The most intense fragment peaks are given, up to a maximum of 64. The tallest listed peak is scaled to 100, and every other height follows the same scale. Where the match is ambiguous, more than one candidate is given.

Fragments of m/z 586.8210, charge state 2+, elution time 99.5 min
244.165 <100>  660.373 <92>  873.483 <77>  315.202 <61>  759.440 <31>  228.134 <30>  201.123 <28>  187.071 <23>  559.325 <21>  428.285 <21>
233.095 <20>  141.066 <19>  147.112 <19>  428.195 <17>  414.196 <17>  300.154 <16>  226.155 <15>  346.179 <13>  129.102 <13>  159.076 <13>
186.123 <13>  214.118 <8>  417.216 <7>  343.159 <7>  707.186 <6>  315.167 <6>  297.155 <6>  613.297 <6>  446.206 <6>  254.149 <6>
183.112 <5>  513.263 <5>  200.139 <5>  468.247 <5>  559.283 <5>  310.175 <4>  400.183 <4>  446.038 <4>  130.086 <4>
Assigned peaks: 129.102 is y1-H2O, 130.086 is y1-NH3, 147.112 is y1, 159.076 is a2, 183.112 is int(VT-H2O), 186.123 is int(NV-CO), 187.071 is b2, 200.139 is int(IN-CO), 201.123 is int(VT), 214.118 is int(NV), 226.155 is y2-H2O, 228.134 is int(IN), 233.095 is int(TM), 244.165 is y2, 297.155 is int(NVT-H2O), 300.154 is b3, 315.167 is int(NVT), 315.202 is y3, 343.159 is int(DIN), 346.179 is int(TMI), 414.196 is b4, 417.216 is int(TMIA), 428.285 is y4, 446.206 is int(NVTM), 513.263 is b5, 559.325 is y5, 660.373 is y6, 759.440 is y7, 873.483 is y8
Best hit: ADINVTMIAPK
Confidence: confident, 99%
Modified residues: none
Formula: C51H89N13O16S
Calculated mass: 1171.6271 Da
Error: +0.3 ppm
Matched intensity: 90%
Bond coverage: 9 of 10
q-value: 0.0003
Order taken from the database: A1-D2

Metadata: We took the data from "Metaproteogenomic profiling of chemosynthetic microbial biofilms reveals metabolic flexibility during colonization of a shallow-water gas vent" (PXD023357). Sample details: organism: microbial mat metagenome (Epsilon- and Gammaproteobacteria); material: filamentous microbial biofilm; setting: shallow-water marine gas vent, about 3 m depth; extract: total protein, Laemmli buffer and urea, in-gel trypsin digest; method: label-free nanoLC-MS/MS, C18, Q Exactive HF, data-dependent acquisition. Proteolytic enzyme: trypsin.